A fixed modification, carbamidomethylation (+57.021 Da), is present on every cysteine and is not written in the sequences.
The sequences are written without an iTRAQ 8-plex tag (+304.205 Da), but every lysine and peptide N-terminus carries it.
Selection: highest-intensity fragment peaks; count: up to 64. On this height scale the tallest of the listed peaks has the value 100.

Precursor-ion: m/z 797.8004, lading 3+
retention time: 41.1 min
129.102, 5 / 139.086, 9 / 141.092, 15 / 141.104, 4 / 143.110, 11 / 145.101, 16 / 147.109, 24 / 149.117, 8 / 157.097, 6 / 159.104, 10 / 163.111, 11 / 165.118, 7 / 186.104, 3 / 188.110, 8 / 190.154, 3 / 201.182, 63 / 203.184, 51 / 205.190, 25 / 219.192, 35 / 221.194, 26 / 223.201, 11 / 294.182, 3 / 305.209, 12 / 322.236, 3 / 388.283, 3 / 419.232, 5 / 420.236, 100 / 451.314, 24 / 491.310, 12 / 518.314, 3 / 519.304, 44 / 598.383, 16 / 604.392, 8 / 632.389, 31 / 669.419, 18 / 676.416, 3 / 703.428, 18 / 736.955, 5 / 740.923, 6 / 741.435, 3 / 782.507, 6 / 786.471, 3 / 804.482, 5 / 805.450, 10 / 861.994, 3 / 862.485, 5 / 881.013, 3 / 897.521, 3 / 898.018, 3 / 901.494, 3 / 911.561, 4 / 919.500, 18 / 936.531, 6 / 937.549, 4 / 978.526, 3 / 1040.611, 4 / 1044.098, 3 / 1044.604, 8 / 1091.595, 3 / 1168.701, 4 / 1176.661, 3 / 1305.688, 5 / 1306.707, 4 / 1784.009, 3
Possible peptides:
- DVIATDKEEIAFK | confident
Chemical formula: C87[13C]21H179N24[15N]3O32
Matched intensity: 46%
Backbone bonds with an ion: 12 of 12
Precursor neutral mass: 2390.379 Da
Stretches of unproven order: none
Interpreted peaks: 305.21 [intact tag] | 420.24 [b1] | 451.31 [y1] | 491.31 [a2] | 519.30 [b2] | 598.38 [y2] | 604.39 [a3] | 632.39 [b3] | 669.42 [y3] | 676.42 [b7(2+)] | 703.43 [b4] | 736.96 [y7(2+)] | 740.92 [b8(2+)] | 782.51 [y4] | 786.47 [b5-H2O] | 804.48 [b5] | 805.45 [b9(2+)] | 861.99 [b10(2+)] | 897.52 [b11(2+)] | 898.02 [b11(2+) M+1] | 901.49 [b6-H2O] | 911.56 [y5] | 919.50 [b6] | 1040.61 [y6]

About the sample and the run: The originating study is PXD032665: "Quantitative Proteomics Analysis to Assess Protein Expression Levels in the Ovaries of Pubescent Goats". Species: Capra hircus. Recorded for this sample: strain: Anhui white goat; material: ovary; itraq mix: prepubertal and pubertal ovaries. Enzyme: trypsin. Instrument used: Q Exactive HF.